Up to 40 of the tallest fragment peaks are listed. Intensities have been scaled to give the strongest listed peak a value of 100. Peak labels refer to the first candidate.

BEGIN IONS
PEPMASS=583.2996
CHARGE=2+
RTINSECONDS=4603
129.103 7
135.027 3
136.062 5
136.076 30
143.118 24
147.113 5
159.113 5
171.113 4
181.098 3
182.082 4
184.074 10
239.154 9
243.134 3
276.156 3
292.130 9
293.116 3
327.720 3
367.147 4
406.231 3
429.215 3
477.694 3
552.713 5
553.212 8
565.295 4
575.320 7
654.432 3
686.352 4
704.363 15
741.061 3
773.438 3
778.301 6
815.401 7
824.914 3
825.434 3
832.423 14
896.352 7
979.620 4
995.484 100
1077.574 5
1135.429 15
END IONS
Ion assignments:
- 147.113: y1 +K
- 276.156: y2 +E
- 575.320: y4 +WL
- 704.363: y5 +E
- 832.423: y6 +Q
- 995.484: y7 +Y
- 171.113: b2 +AV
- 129.103: y1-H2O
- 686.352: y5-H2O
- 815.401: y6-NH3
- 143.118: a2
- 243.134: LE internal
- 292.130: YQ internal
- 429.215: EWL internal
- 136.076: immonium Y
Rank 1: AVYQEWLEK - 0.99
Modifications: none
Elemental formula: C55H80N12O16
Theoretical neutral mass: 1164.5815 Da
Error: +2.7 ppm
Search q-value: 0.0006
Source protein: Microtubule-associated protein 9 (MAP9, Q49MG5)
Location: 427-435
Order not fixed by the main ion series: A1-V2, W6-L7

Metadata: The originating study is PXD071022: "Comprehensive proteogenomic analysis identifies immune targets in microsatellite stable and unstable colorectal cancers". Sample origin: Homo sapiens. The sample: material: primary tumor tissue (colon); clinical group: gastrointestinal stromal tumor; extract: HLA class I peptides (W6/32 immunoprecipitation). Keep in mind that nobody digested this sample with a protease before measuring it. The data come from Orbitrap Ascend.